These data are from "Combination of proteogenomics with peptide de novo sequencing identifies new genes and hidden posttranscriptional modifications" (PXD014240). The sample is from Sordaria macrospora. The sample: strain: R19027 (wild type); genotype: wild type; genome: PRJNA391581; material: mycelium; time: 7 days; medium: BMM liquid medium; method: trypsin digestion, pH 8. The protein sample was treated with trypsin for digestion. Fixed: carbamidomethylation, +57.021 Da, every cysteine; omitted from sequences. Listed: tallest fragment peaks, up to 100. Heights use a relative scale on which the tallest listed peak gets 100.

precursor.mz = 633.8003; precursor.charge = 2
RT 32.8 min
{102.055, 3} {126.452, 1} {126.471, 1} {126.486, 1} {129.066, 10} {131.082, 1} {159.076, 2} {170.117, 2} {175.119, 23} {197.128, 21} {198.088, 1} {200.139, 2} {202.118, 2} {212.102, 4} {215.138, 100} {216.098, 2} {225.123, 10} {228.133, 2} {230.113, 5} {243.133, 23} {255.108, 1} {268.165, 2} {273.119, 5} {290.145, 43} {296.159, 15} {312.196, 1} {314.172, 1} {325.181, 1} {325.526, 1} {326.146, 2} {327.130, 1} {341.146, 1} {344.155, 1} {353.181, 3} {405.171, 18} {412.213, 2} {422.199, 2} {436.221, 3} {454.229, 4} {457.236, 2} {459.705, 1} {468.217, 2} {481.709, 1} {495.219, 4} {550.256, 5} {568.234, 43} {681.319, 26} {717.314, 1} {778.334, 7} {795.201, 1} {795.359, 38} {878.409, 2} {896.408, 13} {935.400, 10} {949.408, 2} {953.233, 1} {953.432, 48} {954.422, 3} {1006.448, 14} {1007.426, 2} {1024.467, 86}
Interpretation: EIAGTNLYDDR
Reliability: 99%
Modifications: none | Molecular formula: C53H83N15O21 | Explained intensity: 87% | Backbone bonds with an ion: 9 of 10 | Protein match: Structural maintenance of chromosomes protein (SMACR_01999, A0A8S8ZS30) | Residues the ladder does not order: E1-I2
Interpreted peaks: 175.12 y1 +R, 290.15 y2 +D, 405.17 y3 +D, 568.23 y4 +Y, 681.32 y5 +L, 795.36 y6 +N, 896.41 y7 +T, 953.43 y8 +G, 1024.47 y9 +A, 243.13 b2 +EI, 314.17 b3 +A, 273.12 y2-NH3, 778.33 y6-NH3, 468.22 y8-H2O++, 1006.45 y9-H2O, 225.12 b2-H2O, 296.16 b3-H2O, 353.18 b4-H2O, 454.23 b5-H2O, 102.06 a1, 215.14 a2, 129.07 int AG, 131.08 int GT-CO, 159.08 int GT, 198.09 int TN-H2O, 200.14 int NL-CO, 212.10 int AGT-H2O, 216.10 int TN, 228.13 int NL, 230.11 int AGT, 344.16 int AGTN